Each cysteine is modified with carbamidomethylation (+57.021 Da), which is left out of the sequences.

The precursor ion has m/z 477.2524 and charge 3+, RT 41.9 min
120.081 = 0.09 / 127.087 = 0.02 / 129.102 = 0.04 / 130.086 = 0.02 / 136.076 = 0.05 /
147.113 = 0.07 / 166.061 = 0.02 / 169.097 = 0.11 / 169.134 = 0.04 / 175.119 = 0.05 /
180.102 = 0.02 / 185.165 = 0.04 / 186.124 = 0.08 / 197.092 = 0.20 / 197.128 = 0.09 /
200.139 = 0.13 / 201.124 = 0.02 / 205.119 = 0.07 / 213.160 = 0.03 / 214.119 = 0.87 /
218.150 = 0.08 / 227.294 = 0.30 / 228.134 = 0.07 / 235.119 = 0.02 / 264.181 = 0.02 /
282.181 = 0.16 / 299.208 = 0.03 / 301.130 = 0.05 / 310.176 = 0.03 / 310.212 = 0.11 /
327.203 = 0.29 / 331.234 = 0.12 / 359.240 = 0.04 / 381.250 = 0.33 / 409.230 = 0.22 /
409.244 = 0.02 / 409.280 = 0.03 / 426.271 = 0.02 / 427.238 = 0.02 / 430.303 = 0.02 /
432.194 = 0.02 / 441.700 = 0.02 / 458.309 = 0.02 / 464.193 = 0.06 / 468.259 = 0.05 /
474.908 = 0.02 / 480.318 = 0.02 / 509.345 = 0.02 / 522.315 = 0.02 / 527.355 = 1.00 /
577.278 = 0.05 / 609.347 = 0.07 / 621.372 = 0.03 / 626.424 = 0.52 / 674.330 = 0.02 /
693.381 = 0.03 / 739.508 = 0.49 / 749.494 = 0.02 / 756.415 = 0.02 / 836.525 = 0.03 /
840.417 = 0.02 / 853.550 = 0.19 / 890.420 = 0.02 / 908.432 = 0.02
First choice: YHYLPFSLPHR, 90%
Mods: none; Elemental formula: C70H96N18O15; Monoisotopic mass: 1428.7303 Da; Error: +3.6 ppm; Cleavages seen: 8 of 10; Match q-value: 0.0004; From protein: Clusterin (CLU, P10909); Residues: 204-214; Species: Homo sapiens; Measured neutral mass: 1428.735 Da; Stretches of unproven order: Y1-H2, P9-H10
Ions assigned:
120.081 = 0.09 (immonium F) / 127.087 = 0.02 (?) / 129.102 = 0.04 (?) / 130.086 = 0.02 (?) / 136.076 = 0.05 (immonium Y) /
147.113 = 0.07 (?) / 166.061 = 0.02 (?) / 169.097 = 0.11 (?) / 169.134 = 0.04 (?) / 175.119 = 0.05 (y1) /
180.102 = 0.02 (?) / 185.165 = 0.04 (?) / 186.124 = 0.08 (?) / 197.092 = 0.20 (?) / 197.128 = 0.09 (?) /
200.139 = 0.13 (?) / 201.124 = 0.02 (?) / 205.119 = 0.07 (y3^2) / 213.160 = 0.03 (?) / 214.119 = 0.87 (?) /
218.150 = 0.08 (?) / 227.294 = 0.30 (?) / 228.134 = 0.07 (?) / 235.119 = 0.02 (?) / 264.181 = 0.02 (?) /
282.181 = 0.16 (?) / 299.208 = 0.03 (?) / 301.130 = 0.05 (b2) / 310.176 = 0.03 (?) / 310.212 = 0.11 (?) /
327.203 = 0.29 (?) / 331.234 = 0.12 (?) / 359.240 = 0.04 (?) / 381.250 = 0.33 (?) / 409.230 = 0.22 (y3) /
409.244 = 0.02 (?) / 409.280 = 0.03 (?) / 426.271 = 0.02 (?) / 427.238 = 0.02 (y7^2) / 430.303 = 0.02 (?) /
432.194 = 0.02 (?) / 441.700 = 0.02 (?) / 458.309 = 0.02 (?) / 464.193 = 0.06 (b3) / 468.259 = 0.05 (?) /
474.908 = 0.02 (?) / 480.318 = 0.02 (?) / 509.345 = 0.02 (?) / 522.315 = 0.02 (y4) / 527.355 = 1.00 (?) /
577.278 = 0.05 (b4) / 609.347 = 0.07 (y5) / 621.372 = 0.03 (?) / 626.424 = 0.52 (?) / 674.330 = 0.02 (b5) /
693.381 = 0.03 (?) / 739.508 = 0.49 (?) / 749.494 = 0.02 (?) / 756.415 = 0.02 (y6) / 836.525 = 0.03 (?) /
840.417 = 0.02 (?) / 853.550 = 0.19 (?) / 890.420 = 0.02 (b7-H2O) / 908.432 = 0.02 (b7)

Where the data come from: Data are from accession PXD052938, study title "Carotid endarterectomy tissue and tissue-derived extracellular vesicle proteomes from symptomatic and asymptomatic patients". This sample is of Homo sapiens origin. Enzyme: trypsin. Recorded with HCD fragmentation (instrument: Orbitrap Exploris 480).